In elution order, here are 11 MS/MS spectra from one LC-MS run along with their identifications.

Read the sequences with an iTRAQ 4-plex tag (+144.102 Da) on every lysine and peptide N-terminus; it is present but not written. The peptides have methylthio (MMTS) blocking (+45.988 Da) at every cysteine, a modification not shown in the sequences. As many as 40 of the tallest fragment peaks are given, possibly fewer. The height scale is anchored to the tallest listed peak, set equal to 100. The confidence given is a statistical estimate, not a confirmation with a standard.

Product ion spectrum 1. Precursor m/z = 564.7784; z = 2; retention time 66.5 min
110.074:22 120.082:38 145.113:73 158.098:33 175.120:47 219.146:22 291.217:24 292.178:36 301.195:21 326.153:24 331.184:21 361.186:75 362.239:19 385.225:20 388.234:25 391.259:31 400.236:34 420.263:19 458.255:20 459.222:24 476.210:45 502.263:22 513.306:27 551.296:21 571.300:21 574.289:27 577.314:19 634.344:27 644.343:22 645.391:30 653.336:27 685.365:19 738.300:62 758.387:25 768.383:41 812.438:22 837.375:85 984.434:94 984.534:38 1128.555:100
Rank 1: FVFDDEGR
Match probability: 99%
Bonds covered: 5 of 7; Residues the ladder does not order: F3-D4, E6-G7
Peaks accounted for: 120.082 [imm. F] | 175.120 [y1+] | 292.178 [b1+] | 361.186 [y3+] | 476.210 [y4+] | 653.336 [b4+] | 738.300 [y6+] | 768.383 [b5+] | 837.375 [y7+]

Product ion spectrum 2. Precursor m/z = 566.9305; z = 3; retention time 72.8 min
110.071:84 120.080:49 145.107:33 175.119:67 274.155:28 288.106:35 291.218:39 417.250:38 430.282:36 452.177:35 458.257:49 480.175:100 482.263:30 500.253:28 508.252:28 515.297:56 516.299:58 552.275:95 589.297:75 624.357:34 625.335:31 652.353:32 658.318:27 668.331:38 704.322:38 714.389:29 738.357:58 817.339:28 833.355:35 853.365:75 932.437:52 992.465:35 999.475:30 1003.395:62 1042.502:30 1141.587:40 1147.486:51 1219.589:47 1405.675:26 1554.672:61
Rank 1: CGEPLRDADTFER
Match probability: 90%
Bonds covered: 5 of 12; Residues the ladder does not order: G2-E3, P4-R6, D7-D9, T10-E12
Peaks accounted for: 120.080 [imm. F] | 145.107 [tag ion] | 175.119 [y1+] | 452.177 [a3+] | 480.175 [b3+] | 552.275 [y4+] | 668.331 [internal-PLRDAD] | 853.365 [y7+] | 1147.486 [b9+] | 1219.589 [y10+] | 1405.675 [y12+]

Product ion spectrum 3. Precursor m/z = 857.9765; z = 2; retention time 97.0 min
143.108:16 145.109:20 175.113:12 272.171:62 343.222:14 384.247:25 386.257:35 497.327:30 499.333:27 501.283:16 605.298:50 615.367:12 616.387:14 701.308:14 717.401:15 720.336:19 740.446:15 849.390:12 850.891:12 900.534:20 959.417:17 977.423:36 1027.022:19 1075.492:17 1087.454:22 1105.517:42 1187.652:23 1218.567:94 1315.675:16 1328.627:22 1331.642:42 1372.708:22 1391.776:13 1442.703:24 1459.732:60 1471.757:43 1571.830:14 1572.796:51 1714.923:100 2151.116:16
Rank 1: VVGQSEAVAAVSNAIR
Match probability: 90%
Bonds covered: 5 of 15; Residues the ladder does not order: V1-V2, E6-A7, V8-R16
Peaks accounted for: 145.109 [tag ion] | 615.367 [b5+] | 900.534 [y9+] | 1187.652 [y12+] | 1315.675 [y13+] | 1372.708 [y14+]

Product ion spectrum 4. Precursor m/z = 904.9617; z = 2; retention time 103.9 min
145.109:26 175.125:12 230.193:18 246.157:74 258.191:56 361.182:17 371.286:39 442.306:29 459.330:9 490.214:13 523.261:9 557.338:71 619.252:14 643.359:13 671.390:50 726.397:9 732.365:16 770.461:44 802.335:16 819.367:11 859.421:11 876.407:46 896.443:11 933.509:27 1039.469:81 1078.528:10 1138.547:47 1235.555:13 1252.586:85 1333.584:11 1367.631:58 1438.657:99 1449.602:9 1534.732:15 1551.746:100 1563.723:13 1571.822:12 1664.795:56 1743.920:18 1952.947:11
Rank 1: ILADNVYGSLEEDAR
Match probability: 99%
Bonds covered: 10 of 14; Residues the ladder does not order: G8-S9, L10-E12, A14-R15
Peaks accounted for: 145.109 [tag ion] | 246.157 [y2+] | 258.191 [b1+] | 361.182 [y3+] | 442.306 [b3+] | 557.338 [b4+] | 671.390 [b5+] | 732.365 [y6+] | 770.461 [b6+] | 876.407 [y8+] | 896.443 [precursor-NH3++] | 933.509 [b7+] | 1039.469 [y9+] | 1138.547 [y10+] | 1235.555 [y11-NH3+] | 1252.586 [y11+] | 1367.631 [y12+] | 1438.657 [y13+] | 1534.732 [y14-NH3+] | 1551.746 [y14+]

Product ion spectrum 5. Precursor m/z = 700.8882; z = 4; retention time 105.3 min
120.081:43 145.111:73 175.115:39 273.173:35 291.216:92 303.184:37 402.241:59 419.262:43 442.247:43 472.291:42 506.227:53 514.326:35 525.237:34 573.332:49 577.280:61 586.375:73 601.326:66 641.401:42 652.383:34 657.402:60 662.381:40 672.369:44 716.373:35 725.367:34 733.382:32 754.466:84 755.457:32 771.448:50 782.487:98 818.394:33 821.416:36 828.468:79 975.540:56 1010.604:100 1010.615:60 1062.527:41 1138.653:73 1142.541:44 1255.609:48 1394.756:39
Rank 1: GRPTILLDQQGAGEGTSFGNAGLIQR
Match probability: 90%
Bonds covered: 9 of 25; Residues the ladder does not order: G1-L6, L7-D8, Q10-G11, A12-S17, G22-R26
Peaks accounted for: 120.081 [imm. F] | 145.111 [tag ion] | 586.375 [y5+] | 652.383 [b5-NH3+] | 657.402 [y6+] | 662.381 [b11++] | 771.448 [y7+] | 782.487 [b6+] | 828.468 [y8+] | 975.540 [y9+] | 1010.615 [b8+] | 1138.653 [b9+]

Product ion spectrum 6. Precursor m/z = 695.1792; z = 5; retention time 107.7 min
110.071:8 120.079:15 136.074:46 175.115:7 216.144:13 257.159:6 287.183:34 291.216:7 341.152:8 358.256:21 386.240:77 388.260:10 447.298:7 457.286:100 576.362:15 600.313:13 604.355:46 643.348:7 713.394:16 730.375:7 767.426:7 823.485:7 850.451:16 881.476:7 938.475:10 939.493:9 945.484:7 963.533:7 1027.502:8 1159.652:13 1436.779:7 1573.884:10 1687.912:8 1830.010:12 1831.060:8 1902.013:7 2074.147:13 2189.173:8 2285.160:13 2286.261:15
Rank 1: AAVAFYGGGIAPDQDSVGRKPVLHLVDQM(+15.99)R
Match probability: 90%
Bonds covered: 8 of 29; Residues the ladder does not order: V3-A4, I10-D13, Q14-R30
Peaks accounted for: 110.071 [imm. H] | 120.079 [imm. F] | 136.074 [imm. Y] | 216.144 [b1+] | 287.183 [b2+] | 358.256 [a3+] | 457.286 [b4+] | 576.362 [a5+] | 604.355 [b5+] | 713.394 [y17+++] | 767.426 [b6+] | 850.451 [y7-CH4SO+] | 881.476 [b8+] | 938.475 [b9+] | 963.533 [y8-CH4SO+] | 1159.652 [y10-CH4SO+] | 1831.060 [y15-CH4SO+] | 2074.147 [y17-CH4SO+] | 2189.173 [y18-CH4SO+]

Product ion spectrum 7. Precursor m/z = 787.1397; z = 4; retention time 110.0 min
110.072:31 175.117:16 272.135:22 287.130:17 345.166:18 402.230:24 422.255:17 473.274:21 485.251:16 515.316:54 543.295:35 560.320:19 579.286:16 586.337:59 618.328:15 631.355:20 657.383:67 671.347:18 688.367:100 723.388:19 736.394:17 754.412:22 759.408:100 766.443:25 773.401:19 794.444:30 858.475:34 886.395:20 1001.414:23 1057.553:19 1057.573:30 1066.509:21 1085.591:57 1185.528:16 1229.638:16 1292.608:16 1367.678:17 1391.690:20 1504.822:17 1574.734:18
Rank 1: AWLAAHPGHPPINFSDDDTTVAGASALNR
Match probability: 90%
Bonds covered: 13 of 28; Residues the ladder does not order: A1-W2, P7-H9, P10-T20, A26-N28
Peaks accounted for: 110.072 [imm. H] | 175.117 [y1+] | 272.135 [y2-NH3+] | 402.230 [b2+] | 473.274 [y4+] | 515.316 [b3+] | 543.295 [b9++] | 560.320 [y5+] | 586.337 [b4+] | 631.355 [y6+] | 657.383 [b5+] | 671.347 [y7-NH3+] | 688.367 [y7+] | 759.408 [y8+] | 766.443 [a6+] | 794.444 [b6+] | 858.475 [y9+] | 1085.591 [b9+]

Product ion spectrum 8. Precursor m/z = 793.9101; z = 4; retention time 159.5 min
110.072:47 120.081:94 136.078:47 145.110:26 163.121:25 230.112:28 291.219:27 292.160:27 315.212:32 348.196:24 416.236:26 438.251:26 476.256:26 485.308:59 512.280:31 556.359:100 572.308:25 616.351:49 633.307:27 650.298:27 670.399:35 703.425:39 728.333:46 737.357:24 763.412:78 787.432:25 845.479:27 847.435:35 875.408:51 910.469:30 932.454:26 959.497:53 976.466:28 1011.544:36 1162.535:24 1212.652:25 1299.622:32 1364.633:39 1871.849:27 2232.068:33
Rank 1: AVLGAFAANPTVFHAADGSGYTFFAEQIR
Match probability: 90%
Bonds covered: 7 of 28; Residues the ladder does not order: A1-V2, L3-A5, A7-Y21, A25-R29
Peaks accounted for: 110.072 [imm. H] | 120.081 [imm. F] | 136.078 [imm. Y] | 145.110 [tag ion] | 315.212 [b2+] | 556.359 [b5+] | 616.351 [y5+] | 703.425 [b6+] | 763.412 [y6+] | 910.469 [y7+] | 1011.544 [y8+] | 1364.633 [y26-NH3++]

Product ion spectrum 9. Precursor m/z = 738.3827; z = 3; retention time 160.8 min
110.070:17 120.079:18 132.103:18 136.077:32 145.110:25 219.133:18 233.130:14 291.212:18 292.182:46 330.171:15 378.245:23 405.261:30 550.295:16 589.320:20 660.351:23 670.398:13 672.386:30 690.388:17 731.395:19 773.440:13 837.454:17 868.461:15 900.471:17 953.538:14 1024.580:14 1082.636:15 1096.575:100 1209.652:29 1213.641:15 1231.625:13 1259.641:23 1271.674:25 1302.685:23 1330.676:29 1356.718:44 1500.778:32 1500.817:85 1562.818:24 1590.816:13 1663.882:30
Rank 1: FLPVADREISIDYAMESL
Match probability: 90%
Bonds covered: 6 of 17; Residues the ladder does not order: P3-D12, A14-E16
Peaks accounted for: 120.079 [imm. F] | 132.103 [y1+] | 136.077 [imm. Y] | 145.110 [tag ion] | 219.133 [y2+] | 292.182 [b1+] | 330.171 [y3-H2O+] | 405.261 [b2+] | 1500.817 [b12+] | 1663.882 [b13+]

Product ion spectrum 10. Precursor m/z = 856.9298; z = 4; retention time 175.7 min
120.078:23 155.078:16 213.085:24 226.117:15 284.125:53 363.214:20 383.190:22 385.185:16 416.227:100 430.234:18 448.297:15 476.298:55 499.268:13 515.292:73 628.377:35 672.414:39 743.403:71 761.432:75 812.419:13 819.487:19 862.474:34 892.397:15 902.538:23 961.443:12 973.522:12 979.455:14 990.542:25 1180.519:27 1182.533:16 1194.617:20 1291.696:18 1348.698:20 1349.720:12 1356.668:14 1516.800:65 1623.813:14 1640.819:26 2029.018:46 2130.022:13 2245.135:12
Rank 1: FALPVFTFIDTPGAYPGIGAEERGQSEAIAR
Match probability: 90%
Bonds covered: 8 of 30; Residues the ladder does not order: F1-A2, P4-V5, T7-D10, P12-Y15, P16-R23, G24-R31
Peaks accounted for: 120.078 [imm. F] | 226.117 [internal-PGA] | 363.214 [b2+] | 416.227 [y8++] | 448.297 [a3+] | 476.298 [b3+] | 672.414 [b5+] | 812.419 [y16-NH3++] | 819.487 [b6+] | 902.538 [b7-H2O+] | 1356.668 [y13-NH3+] | 1623.813 [y16-NH3+] | 1640.819 [y16+] | 2029.018 [y20+] | 2130.022 [y21+]

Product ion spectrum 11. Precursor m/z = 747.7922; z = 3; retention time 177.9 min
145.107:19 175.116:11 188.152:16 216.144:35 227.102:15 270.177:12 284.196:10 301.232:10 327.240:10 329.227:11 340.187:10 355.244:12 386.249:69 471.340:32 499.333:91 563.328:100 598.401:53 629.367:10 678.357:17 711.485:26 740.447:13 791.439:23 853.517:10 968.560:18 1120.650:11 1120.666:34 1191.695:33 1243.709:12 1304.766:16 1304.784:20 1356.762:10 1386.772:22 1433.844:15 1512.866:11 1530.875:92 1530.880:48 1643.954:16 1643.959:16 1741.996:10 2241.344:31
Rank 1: AIGLVLPELAGKLDGFAIR
Match probability: 99%
Bonds covered: 14 of 18; Residues the ladder does not order: G11-K12, G15-I18
Peaks accounted for: 145.107 [tag ion] | 175.116 [y1+] | 188.152 [a1+] | 216.144 [b1+] | 227.102 [internal-PE] | 284.196 [internal-IGL] | 301.232 [a2+] | 329.227 [b2+] | 340.187 [internal-LPE] | 386.249 [b3+] | 471.340 [a4+] | 499.333 [b4+] | 563.328 [y5+] | 598.401 [b5+] | 678.357 [y6+] | 711.485 [b6+] | 791.439 [y7+] | 1120.666 [y9+] | 1191.695 [y10+] | 1304.784 [y11+] | 1433.844 [y12+] | 1512.866 [y13-H2O+] | 1530.875 [y13+] | 1643.959 [y14+] | 2241.344 [precursor+]

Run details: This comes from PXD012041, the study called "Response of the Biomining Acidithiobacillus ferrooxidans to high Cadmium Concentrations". Material from Acidithiobacillus ferrooxidans ATCC 53993 was analysed. Conditions of this sample: strain: ATCC 53993; material: cells; itraq mix: control (114), adapted to 100 mM CdSO4 (115), 60 min shock in 75 mM CdSO4 (116). Digestion was done with trypsin. Note that the instrument was TripleTOF 5600.